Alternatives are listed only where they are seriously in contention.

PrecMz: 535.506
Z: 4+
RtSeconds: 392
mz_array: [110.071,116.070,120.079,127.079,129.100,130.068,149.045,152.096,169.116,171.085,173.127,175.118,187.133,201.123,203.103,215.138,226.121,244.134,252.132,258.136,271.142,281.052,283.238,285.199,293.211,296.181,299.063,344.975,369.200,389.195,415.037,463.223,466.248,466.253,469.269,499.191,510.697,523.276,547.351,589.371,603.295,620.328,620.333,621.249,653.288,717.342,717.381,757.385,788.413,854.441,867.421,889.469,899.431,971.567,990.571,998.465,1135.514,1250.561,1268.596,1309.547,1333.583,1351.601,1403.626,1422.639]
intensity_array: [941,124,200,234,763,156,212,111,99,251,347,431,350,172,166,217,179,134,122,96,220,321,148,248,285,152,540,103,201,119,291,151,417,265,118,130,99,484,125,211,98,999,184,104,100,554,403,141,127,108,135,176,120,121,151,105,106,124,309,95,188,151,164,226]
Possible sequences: {"LTVASHEEMHN[Deamidated]TAPPGPGHR": "95%"}
Chemical formula: C90H139N29O30S; Calculated mass: 2137.9963 Da; Intensity explained: 37%; Backbone bonds with an ion: 12 of 19; Precursor neutral mass: 2137.995 Da
Fragment assignments: 110.07 is Imm-H, 175.12 is y1, 215.14 is b2, 252.13 is int(PPG), 369.20 is y3, 466.25 is y4, 523.28 is y5, 603.30 is y6-NH3, 620.33 is y6, 717.38 is y7, 788.41 is y8, 867.42 is b8, 889.47 is y9, 998.47 is b9, 1135.51 is b10, 1250.56 is b11, 1333.58 is b12-H2O, 1351.60 is b12, 1422.64 is b13

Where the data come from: The proteins underwent trypsin digestion.